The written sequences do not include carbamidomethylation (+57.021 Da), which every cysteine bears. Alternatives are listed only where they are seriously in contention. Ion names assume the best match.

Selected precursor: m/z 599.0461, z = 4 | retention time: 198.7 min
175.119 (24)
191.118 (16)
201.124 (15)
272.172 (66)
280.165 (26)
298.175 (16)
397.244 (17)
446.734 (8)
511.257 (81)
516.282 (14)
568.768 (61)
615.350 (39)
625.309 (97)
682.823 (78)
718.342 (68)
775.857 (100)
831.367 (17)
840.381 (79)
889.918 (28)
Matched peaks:
y(1)	175.12
y(7) 2+	446.73
y(8) 2+	511.26
y(9) 2+	568.77
y(10) 2+	625.31
y(11) 2+	682.82
y(12) 2+	718.34
y(13) 2+	775.86
y(14) 2+	840.38
y(15) 2+	889.92
b(5)	516.28
b(6)	615.35
y(14)-H2O 2+	831.37
a(2)	191.12
internal SL	201.12
internal PSL-H2O	280.17
internal PSL	298.18
internal PSLV	397.24
Peptide matches:
  FAPSLVVEDADIDEGLDRFER (confident)
Modifications: none
Theoretical neutral mass: 2392.1547 Da
Intensity explained: 92%
Bond coverage: 11 of 20
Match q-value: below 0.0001
Source protein: Acetylornithine aminotransferase (argD, P59319)
Residues: 378-398
Species: Pseudomonas putida
Observed mass: 2392.155 Da
Residues the ladder does not order: F1-L5, G15-E20

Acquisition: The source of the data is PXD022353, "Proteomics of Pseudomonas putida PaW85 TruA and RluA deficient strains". The sample was prepared from Pseudomonas putida KT2440. The sample: strain: PaW85 (KT2440 isogenic); material: whole cells; genotype: wild type; medium: M9 glucose + casamino acids; time: mid-log phase. Proteolytic enzyme: trypsin. The spectra were recorded on LTQ Orbitrap XL.